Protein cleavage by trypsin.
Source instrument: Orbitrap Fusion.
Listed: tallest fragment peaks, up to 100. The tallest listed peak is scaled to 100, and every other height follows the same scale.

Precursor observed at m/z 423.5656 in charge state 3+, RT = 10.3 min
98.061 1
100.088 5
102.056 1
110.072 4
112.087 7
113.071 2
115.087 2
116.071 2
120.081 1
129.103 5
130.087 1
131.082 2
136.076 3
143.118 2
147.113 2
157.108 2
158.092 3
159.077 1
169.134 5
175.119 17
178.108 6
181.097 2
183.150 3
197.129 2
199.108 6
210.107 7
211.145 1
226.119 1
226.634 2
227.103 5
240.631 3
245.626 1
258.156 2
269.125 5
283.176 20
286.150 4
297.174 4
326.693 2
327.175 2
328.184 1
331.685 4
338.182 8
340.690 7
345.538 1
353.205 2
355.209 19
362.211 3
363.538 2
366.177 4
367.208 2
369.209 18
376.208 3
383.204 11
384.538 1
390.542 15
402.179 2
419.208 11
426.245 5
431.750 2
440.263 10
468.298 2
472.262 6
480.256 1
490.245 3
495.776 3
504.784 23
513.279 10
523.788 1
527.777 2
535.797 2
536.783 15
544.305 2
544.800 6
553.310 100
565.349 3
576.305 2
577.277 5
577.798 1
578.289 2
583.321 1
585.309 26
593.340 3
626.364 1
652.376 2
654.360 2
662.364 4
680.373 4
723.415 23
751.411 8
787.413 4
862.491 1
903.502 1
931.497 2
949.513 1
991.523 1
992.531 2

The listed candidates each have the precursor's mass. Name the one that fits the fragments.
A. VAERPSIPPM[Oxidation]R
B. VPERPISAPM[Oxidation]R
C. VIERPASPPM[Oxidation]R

Selected: B, VPERPISAPM[Oxidation]R. The counts of b and y ions that match are 5 for A, 11 for B and 4 for C.

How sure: high
Ions assigned: y1 = 175.119 | y3 = 419.208 | y3^2 = 210.107 | y4 = 490.245 | y4^2 = 245.626 | y5 = 577.277 | y7 = 787.413 | y8^2 = 472.262 | y9^2 = 536.783 | y10^2 = 585.309 | y10^3 = 390.542 | b2 = 197.129 | y1-H2O = 157.108 | y1-NH3 = 158.092 | y2-CH4SO = 258.156 | y3-CH4SO = 355.209 | y3-NH3 = 402.179 | y3-CH4SO^2 = 178.108 | y4-CH4SO = 426.245 | y5-CH4SO = 513.279 | y6-CH4SO = 626.364 | y7-CH4SO = 723.415 | y8-CH4SO^2 = 440.263 | y9-CH4SO^2 = 504.784 | y9-H2O^2 = 527.777 | y10-CH4SO^2 = 553.310 | y10-H2O^2 = 576.305 | a2 = 169.134 | int. PER = 383.204 | int. PERP = 480.256 | int. PERPI = 593.340 | int. PERPIS = 680.373 | Imm-E = 102.056 | Imm-R-NH3 = 112.087